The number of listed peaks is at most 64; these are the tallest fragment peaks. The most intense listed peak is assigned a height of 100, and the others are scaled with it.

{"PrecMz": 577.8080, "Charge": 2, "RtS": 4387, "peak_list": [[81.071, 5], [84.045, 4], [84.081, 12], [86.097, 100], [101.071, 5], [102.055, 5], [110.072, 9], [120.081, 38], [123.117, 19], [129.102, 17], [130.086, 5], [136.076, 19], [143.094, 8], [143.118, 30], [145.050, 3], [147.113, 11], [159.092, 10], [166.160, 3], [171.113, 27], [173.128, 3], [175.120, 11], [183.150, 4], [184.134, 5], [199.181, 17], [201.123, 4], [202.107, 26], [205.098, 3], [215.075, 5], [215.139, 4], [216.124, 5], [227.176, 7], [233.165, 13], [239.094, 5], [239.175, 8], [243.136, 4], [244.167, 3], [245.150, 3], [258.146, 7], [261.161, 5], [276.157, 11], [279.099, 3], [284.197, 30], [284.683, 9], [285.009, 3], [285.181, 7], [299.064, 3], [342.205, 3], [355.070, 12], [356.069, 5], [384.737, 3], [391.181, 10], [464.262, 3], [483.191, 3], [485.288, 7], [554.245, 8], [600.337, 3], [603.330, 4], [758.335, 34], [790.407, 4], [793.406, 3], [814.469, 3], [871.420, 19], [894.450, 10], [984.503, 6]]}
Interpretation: GLLLGFYDEK (confidence 99%)
Modifications: none; Bond coverage: 7 of 9; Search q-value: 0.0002; From protein: Uncharacterized protein (Esi_0024_0031, D8LJ34); Location: 753-762; Precursor neutral mass: 1153.601 Da
Peak assignments: imm(E-H2O) (84.045) | imm(K-NH3) (84.081) | imm(L/I) (86.097) | imm(E) (102.055) | imm(F) (120.081) | y1-H2O (129.102) | y1-NH3 (130.086) | imm(Y) (136.076) | a2 (143.118) | y1 (147.113) | b2 (171.113) | LL-CO internal (199.181) | GF internal (205.098) | LL internal (227.176) | y2-H2O (258.146) | y2 (276.157) | YD internal (279.099) | b3 (284.197) | y3 (391.181) | GFYD internal (483.191) | y4 (554.245) | y6 (758.335) | y7 (871.420) | y8 (984.503)

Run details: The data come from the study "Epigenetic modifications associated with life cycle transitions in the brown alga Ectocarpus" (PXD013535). The sample material stems from Ectocarpus siliculosus. Recorded for this sample: strain: Ec32; material: histones from isolated nuclei; extract: acid-extracted histones, SDS-PAGE gel band, protease digest. Enzyme: trypsin. Which instrument and fragmentation? Q Exactive HF-X and HCD.